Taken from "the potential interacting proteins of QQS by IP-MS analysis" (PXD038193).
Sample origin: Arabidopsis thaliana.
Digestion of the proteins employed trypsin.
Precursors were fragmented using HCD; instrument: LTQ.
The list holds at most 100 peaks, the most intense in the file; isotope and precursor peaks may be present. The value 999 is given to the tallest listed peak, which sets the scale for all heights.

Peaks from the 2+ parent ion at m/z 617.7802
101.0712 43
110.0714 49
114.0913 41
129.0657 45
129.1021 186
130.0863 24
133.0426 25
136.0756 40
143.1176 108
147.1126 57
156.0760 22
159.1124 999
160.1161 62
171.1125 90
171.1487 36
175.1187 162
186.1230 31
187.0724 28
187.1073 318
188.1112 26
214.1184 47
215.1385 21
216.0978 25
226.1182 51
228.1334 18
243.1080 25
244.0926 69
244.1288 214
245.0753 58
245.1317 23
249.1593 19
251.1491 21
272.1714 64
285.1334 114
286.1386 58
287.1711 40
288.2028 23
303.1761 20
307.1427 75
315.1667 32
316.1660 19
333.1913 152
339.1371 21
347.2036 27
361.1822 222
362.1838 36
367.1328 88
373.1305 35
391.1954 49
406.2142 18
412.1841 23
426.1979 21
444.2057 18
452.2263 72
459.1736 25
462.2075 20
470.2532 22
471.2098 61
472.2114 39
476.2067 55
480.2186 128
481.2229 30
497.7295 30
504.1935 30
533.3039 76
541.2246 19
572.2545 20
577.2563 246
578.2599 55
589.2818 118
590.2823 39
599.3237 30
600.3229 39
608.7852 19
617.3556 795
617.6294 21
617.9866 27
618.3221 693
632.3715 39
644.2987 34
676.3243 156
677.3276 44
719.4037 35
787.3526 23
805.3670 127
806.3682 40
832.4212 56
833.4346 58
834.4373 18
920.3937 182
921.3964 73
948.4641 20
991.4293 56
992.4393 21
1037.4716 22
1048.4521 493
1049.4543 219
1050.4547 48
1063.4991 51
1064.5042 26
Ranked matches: {"SVGADEVTDGER": "99%"}
Modifications: none
Molecular formula: C48H79N15O23
Theoretical neutral mass: 1233.5473 Da
Mass error: -1.2 ppm
Explained intensity: 50%
Backbone bonds with an ion: 9 of 11
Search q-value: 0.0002
Annotation:
int(GA-CO): 101.07
int(GA): 129.07
a2: 159.11
a2 M+1: 160.12
y1: 175.12
int(AD): 187.07
b2: 187.11
b2 M+1: 188.11
b3-H2O: 226.12
int(VGA): 228.13
int(GAD): 244.09
b3: 244.13
int(DE): 245.08
b3 M+1: 245.13
a4: 287.17
b4: 315.17
y3: 361.18
y3 M+1: 362.18
b5-H2O: 412.18
y4: 476.21
b6-H2O: 541.22
y5: 577.26
y5 M+1: 578.26
y6: 676.32
y6 M+1: 677.33
y7-H2O: 787.35
y7: 805.37
y7 M+1: 806.37
y8: 920.39
y8 M+1: 921.40
y9: 991.43
y9 M+1: 992.44
y10: 1048.45
y10 M+1: 1049.45
y10 M+2: 1050.45
Probably mixed in: VADDNSVSVTAR/2 at m/z 617.31, with b2 171.11, b3 286.14, y3 347.20, y5 533.30, y6 632.37, y7 719.40, y10 1063.50